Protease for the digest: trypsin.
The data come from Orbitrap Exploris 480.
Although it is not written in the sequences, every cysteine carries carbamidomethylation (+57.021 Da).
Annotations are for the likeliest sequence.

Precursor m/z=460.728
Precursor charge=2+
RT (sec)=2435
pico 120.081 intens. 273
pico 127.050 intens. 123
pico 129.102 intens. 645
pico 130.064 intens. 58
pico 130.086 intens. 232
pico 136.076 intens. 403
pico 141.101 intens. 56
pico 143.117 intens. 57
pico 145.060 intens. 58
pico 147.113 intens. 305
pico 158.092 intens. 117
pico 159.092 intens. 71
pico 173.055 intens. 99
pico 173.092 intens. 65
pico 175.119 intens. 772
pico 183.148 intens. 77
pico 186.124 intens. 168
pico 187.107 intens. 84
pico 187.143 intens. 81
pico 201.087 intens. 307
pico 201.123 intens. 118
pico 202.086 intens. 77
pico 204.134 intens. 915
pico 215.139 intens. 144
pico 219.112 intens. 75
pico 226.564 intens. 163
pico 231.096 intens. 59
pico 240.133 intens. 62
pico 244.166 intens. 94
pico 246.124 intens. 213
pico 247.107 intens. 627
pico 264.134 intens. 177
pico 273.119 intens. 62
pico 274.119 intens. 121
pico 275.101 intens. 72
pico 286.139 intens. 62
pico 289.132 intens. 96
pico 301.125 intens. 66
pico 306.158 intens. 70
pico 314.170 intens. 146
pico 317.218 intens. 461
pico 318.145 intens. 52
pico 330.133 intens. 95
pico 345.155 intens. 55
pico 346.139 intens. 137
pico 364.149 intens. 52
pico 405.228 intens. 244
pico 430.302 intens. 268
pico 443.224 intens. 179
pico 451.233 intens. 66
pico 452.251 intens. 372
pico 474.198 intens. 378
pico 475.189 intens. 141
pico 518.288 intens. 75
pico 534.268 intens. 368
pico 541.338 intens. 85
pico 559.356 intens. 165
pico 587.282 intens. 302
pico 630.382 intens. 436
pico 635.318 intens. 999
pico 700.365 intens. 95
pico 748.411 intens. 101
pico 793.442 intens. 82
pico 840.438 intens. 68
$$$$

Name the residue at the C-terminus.
R (arginine).

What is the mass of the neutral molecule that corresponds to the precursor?
919.441 Da, i.e. (m/z − 1.00728) × 2.

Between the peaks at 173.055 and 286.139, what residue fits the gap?
Gap of 113.084 observed, consistent with residue mass 113.084 for leucine or isoleucine (L/I).

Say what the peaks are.
175.119 = y1 | 306.158 = y2 | 405.228 = y3 | 534.268 = y4 | 635.318 = y5 | 748.411 = y6 | 173.055 = b2 | 286.139 = b3 | 158.092 = y1-NH3 | 289.132 = y2-NH3 | 145.060 = a2

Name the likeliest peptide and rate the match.
GDITEVMR
Chance of being right: 99%

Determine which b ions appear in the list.
b2 and b3.

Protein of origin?
Permease component of ribose/xylose/arabinose/galactoside ABC-type transporters (Ferpe_1692, H9UE07), residues 327 to 334.

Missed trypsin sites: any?
None were missed.